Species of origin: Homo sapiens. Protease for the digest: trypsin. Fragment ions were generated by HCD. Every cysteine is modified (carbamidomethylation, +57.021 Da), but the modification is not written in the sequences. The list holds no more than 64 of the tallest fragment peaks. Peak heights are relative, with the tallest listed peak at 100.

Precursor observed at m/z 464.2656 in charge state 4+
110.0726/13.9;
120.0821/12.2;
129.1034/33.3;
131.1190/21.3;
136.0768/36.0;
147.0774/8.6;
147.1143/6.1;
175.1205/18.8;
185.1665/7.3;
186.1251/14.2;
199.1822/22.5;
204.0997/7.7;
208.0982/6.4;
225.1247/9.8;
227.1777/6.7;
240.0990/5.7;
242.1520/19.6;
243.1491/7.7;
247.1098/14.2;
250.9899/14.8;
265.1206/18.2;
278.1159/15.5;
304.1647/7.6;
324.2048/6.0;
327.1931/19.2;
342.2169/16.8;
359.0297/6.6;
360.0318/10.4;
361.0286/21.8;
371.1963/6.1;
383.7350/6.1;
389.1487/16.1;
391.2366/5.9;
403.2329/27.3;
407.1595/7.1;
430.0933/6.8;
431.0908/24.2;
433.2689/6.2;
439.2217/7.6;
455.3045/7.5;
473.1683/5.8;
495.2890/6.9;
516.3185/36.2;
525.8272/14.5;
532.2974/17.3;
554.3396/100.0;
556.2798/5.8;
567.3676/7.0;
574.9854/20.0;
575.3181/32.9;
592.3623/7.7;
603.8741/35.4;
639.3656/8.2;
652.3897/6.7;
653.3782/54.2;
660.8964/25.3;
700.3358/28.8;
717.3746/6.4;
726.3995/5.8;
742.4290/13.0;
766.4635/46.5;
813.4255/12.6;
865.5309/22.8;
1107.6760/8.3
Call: LQEYNVGGKVIHLVER
Probability correct: 0.99
Alternative assignments: -
Molecular formula: C83H136N24O24 | Precursor error: +9.3 ppm | Explained intensity: 58% | Cleavages seen: 13 of 15 | Protein: Large proline-rich protein BAG6 (BAG6, P46379) | Residues: 72-87 | Observed mass: 1853.033 Da | Residues whose order the peaks leave open: L1-Q2, G8-K9
Fragment ions:
ion	m/z
y10++	554.3396
y5	653.3782
y6	766.4635
y4	516.3185
immonium Y	136.0768
y11++	603.8741
y3	403.2329
y12++	660.8964
y7	865.5309
b2	242.1520
y5++	327.1931
y1	175.1205
int VGGK	342.2169
int EYN-H2O	389.1487
int YN	278.1159
y9++	525.8272
int GK	186.1251
immonium H	110.0726
y13++	742.4290
b2-NH3	225.1247
y10	1107.6760
int GGK	243.1491
y2	304.1647
int EYN	407.1595
y13+++	495.2890
y12-NH3++	652.3897
y7++	433.2689
y6++	383.7350
b3	371.1963